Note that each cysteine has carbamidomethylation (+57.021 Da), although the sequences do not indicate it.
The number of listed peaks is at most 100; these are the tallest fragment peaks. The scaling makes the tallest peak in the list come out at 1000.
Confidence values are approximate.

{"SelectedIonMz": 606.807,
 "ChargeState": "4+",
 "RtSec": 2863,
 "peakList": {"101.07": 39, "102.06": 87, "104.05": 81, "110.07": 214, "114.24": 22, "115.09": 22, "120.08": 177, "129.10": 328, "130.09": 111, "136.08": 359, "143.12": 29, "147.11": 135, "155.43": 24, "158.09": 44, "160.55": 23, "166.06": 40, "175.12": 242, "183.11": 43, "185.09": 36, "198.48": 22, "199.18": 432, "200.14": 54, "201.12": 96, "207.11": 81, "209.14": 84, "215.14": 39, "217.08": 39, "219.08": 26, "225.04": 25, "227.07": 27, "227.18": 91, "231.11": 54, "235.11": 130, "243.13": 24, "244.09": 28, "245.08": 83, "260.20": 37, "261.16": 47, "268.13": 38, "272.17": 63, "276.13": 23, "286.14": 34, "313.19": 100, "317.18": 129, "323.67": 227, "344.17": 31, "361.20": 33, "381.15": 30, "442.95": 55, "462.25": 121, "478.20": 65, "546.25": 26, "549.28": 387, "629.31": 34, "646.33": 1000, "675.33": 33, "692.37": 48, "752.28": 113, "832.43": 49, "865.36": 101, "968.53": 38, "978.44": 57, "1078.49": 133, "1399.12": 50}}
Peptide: LLDENGKLTPHQDMSVPSTWR
Confidence in the match: 90%
Intensity explained: 57%
Neutral mass: 2423.199 Da
Explained peaks: {"101.07": "Imm-Q", "102.06": "Imm-E", "104.05": "Imm-M", "110.07": "Imm-H", "158.09": "y1-NH3+", "175.12": "y1+", "185.09": "internal PS", "199.18": "a2+", "215.14": "internal LT", "217.08": "internal DE-CO", "219.08": "internal MS", "227.07": "internal DE-H2O", "227.18": "b2+", "244.09": "internal EN", "245.08": "internal DE", "268.13": "internal PST-H2O", "286.14": "internal PST", "323.67": "y5++", "344.17": "y2-NH3+", "361.20": "y2+", "381.15": "internal HQD", "462.25": "y3+", "478.20": "internal PHQD", "549.28": "y4+", "629.31": "y5-NH3+", "646.33": "y5+", "832.43": "y7+", "1078.49": "y9+"}

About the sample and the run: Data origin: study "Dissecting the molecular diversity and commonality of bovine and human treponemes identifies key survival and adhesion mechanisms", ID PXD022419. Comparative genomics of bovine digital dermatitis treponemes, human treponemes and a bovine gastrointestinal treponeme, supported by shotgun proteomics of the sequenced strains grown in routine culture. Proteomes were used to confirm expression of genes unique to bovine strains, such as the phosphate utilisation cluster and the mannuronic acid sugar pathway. The sample: material: cell pellet. Peptides were generated by digestion with trypsin. Measured on Q Exactive.